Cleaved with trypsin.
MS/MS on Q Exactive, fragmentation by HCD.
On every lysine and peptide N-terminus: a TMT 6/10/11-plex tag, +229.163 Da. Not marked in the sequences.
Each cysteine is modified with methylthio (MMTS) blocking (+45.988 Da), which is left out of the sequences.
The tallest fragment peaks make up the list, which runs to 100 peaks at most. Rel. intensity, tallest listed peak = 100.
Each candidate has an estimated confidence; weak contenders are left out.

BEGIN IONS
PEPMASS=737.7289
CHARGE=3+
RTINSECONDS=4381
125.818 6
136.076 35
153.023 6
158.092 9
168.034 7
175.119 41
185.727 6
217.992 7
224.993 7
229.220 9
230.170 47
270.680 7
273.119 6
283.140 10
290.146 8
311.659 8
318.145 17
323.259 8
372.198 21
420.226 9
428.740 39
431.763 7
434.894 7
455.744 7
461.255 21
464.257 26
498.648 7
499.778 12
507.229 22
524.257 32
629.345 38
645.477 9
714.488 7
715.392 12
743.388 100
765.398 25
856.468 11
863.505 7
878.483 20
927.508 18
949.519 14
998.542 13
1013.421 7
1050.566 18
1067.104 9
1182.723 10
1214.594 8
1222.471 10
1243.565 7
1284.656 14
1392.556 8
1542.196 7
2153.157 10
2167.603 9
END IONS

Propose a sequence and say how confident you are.
SGSPANLAAYTALLQPHDR
Probability correct: 99%
Other candidates: none

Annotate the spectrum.
175.119 [y1 +R] | 290.146 [y2 +D] | 524.257 [y4 +PH] | 765.398 [y6 +LQ] | 878.483 [y7 +L] | 949.519 [y8 +A] | 1050.566 [y9 +T] | 1284.656 [y11 +AY] | 461.255 [b3 +SGS] | 629.345 [b5 +PA] | 743.388 [b6 +N] | 856.468 [b7 +L] | 927.508 [b8 +A] | 998.542 [b9 +A] | 158.092 [y1-NH3] | 273.119 [y2-NH3] | 507.229 [y4-NH3] | 318.145 [y5-NH3^2+] | 715.392 [a6] | 283.140 [int(PAN)] | 136.076 [imm Y] | 230.170 [tag ion]

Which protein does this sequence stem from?
Serine hydroxymethyltransferase, mitochondrial (SHMT2, P14519), residues 142 to 160.

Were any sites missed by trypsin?
None present.

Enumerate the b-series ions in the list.
b3, b5, b6, b7, b8 and b9.

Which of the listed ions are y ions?
y1, y2, y4, y6, y7, y8, y9 and y11.